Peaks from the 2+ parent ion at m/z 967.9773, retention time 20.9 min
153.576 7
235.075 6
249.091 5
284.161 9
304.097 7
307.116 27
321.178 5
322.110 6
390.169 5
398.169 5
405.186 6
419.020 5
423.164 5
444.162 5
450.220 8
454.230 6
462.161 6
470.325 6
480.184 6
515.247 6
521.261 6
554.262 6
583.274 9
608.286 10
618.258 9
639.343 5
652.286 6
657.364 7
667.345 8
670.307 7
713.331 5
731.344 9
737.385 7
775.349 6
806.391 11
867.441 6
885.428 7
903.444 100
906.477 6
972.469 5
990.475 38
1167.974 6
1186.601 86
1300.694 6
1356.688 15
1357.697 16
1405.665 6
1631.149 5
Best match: SSM[Oxidation]TGVGLPVSPPTSAESSK
Probability: 99%
Modified residues: oxidation on M3
Formula: C80H135N21O32S
Mass error: +5.0 ppm
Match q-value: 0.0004
Organism: Nitrospira moscoviensis
Observed mass: 1933.940 Da
Labelled peaks: 321.178 (y3 +SSK), 450.220 (y4 +E), 521.261 (y5 +A), 608.286 (y6 +S), 806.391 (y8 +PT), 903.444 (y9 +P), 990.475 (y10 +S), 1186.601 (y12 +PV), 1356.688 (y14 +GL), 322.110 (b3 +SSM[Oxidation]), 480.184 (b5 +TG), 885.428 (y9-H2O), 972.469 (y10-H2O), 304.097 (b3-H2O), 462.161 (b5-H2O), 515.247 (b6-CH4SO), 618.258 (b7-H2O), 731.344 (b8-H2O), 235.075 (int. SM[Oxidation]), 249.091 (int. M[Oxidation]T), 284.161 (int. PVS), 454.230 (int. PPTSA), 583.274 (int. PPTSAE), 1357.697 (y14 isotope)

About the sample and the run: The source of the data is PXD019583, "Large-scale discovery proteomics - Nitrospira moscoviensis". The sample originates from Nitrospira moscoviensis. Sample details: strain: M-1; genome: NZ_CP011801.1; material: cells; medium: NOB mineral salts medium with nitrite; setting: membrane bioreactor, steady state; extract: membrane protein fraction (DDM solubilised). Protease for the digest: trypsin. Measurements were performed with Q Exactive as the instrument.